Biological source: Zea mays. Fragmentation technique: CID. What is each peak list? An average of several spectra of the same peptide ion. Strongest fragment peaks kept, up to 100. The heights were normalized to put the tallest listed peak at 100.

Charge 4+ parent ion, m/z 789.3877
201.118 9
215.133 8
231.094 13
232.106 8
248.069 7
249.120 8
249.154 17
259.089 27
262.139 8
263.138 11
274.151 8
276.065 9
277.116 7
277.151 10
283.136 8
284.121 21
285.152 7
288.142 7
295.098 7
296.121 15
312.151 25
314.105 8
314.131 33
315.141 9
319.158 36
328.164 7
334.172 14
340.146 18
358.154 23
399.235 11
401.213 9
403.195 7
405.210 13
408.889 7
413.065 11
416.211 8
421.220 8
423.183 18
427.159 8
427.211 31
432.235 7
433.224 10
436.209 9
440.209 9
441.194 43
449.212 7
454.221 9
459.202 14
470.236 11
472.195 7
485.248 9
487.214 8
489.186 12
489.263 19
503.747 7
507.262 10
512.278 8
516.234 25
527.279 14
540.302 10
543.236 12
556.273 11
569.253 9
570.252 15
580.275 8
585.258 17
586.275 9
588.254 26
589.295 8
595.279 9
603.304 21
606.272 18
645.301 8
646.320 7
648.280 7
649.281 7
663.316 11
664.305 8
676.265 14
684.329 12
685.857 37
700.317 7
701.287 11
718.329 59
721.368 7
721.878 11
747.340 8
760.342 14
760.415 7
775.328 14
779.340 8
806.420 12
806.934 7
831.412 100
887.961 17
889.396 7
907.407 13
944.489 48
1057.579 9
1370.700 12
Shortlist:
- EEVTFPGFVDC(cam)VYLGAPSELILDNGLGDK - 99%
Modified residues: carbamidomethylation on C11 | Calculated monoisotopic mass: 3153.5216 Da | Share of listed intensity explained: 64% | Bonds covered: 19 of 28
Fragment assignments: y2 +DK = 262.139 | y3 +G = 319.158 | y4 +L = 432.235 | y5 +G = 489.263 | y6 +N = 603.304 | y7 +D = 718.329 | y8 +L = 831.412 | y8++ = 416.211 | y9 +I = 944.489 | y10 +L = 1057.579 | y13 +PSE = 1370.700 | y13++ = 685.857 | y14++ +A = 721.368 | y16++ +LG = 806.420 | y17++ +Y = 887.961 | b2 +EE = 259.089 | b3 +V = 358.154 | b4 +T = 459.202 | b5 +F = 606.272 | b7 +PG = 760.342 | b8 +F = 907.407 | y6-NH3 = 586.275 | y7-H2O = 700.317 | b3-H2O = 340.146 | b4-H2O = 441.194 | b5-H2O = 588.254 | b8-H2O = 889.396 | a2 = 231.094 | internal VT = 201.118 | internal DC(cam)-CO = 248.069 | internal TF = 249.120 | internal YL-CO = 249.154 | internal VY = 263.138 | internal DC(cam) = 276.065 | internal YL = 277.151 | internal NGL = 285.152 | internal PSE-H2O = 296.121 | internal PSE = 314.131 | internal YLG = 334.172 | internal PGFV = 401.213 | internal TFPG = 403.195 | internal YLGA = 405.210 | internal PSEL = 427.211 | internal FPGF = 449.212 | internal PGFVD = 516.234 | internal PSELI = 540.302 | internal PGFVDC(cam) = 676.265 | y14++ 13C = 721.878 | y16++ 13C = 806.934